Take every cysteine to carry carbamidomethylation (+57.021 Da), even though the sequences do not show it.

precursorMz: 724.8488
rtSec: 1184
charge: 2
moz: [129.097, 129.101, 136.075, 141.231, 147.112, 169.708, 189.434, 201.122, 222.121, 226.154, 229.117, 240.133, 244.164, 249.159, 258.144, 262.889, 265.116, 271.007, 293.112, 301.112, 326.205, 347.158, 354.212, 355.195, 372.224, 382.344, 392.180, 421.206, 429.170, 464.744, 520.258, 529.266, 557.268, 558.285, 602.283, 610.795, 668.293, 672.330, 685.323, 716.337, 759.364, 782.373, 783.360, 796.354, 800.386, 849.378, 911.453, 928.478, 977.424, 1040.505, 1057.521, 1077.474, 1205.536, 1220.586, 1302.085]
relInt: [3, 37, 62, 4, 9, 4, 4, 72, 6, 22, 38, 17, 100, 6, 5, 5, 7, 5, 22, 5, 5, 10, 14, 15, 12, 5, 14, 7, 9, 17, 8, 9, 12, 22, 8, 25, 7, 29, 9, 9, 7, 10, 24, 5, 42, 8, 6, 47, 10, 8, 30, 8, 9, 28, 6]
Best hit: DIYEKQNGEQPK (confidence 99%)
Modifications: none; Calculated mass: 1447.6943 Da; Mass error: -7.8 ppm; Matched intensity: 88%; Bonds covered: 9 of 11; Protein's organism: Flavobacterium johnsoniae; Order not shown by the fragments: D1-I2, G8-E9
Peak identities: y2+ = 244.164 | a2+ = 201.122 | immonium Y = 136.075 | y8+ = 928.478 | y7+ = 800.386 | b2+ = 229.117 | y1-H2O+ = 129.101 | y9+ = 1057.521 | y6+ = 672.330 | y10+ = 1220.586 | y10++ = 610.795 | y7-NH3+ = 783.360 | internal-YE = 293.112 | y2-H2O+ = 226.154 | y5+ = 558.285 | y8++ = 464.744 | internal-EK-H2O = 240.133 | y3-NH3+ = 355.195 | y3-H2O+ = 354.212 | b3+ = 392.180 | y3+ = 372.224 | y7-H2O+ = 782.373 | y9++ = 529.266 | y1+ = 147.112 | b10+ = 1205.536 | internal-QNGE = 429.170 | parent-NH3++ = 716.337 | y10-NH3++ = 602.283 | y9-NH3+ = 1040.505 | b9+ = 1077.474 | y9-H2O++ = 520.258 | internal-YE-CO = 265.116 | internal-YEK = 421.206 | b6-H2O+ = 759.364 | y8-NH3+ = 911.453 | internal-NGE = 301.112 | internal-EK = 258.144

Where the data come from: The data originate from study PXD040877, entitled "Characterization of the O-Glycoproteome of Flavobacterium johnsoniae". Source organism: Flavobacterium johnsoniae UW101. The sample: strain: UW101; material: soluble fraction; extract: SDS-PAGE gel bands, trypsin digest. Digest: trypsin. Acquisition instrument: Orbitrap Fusion Lumos.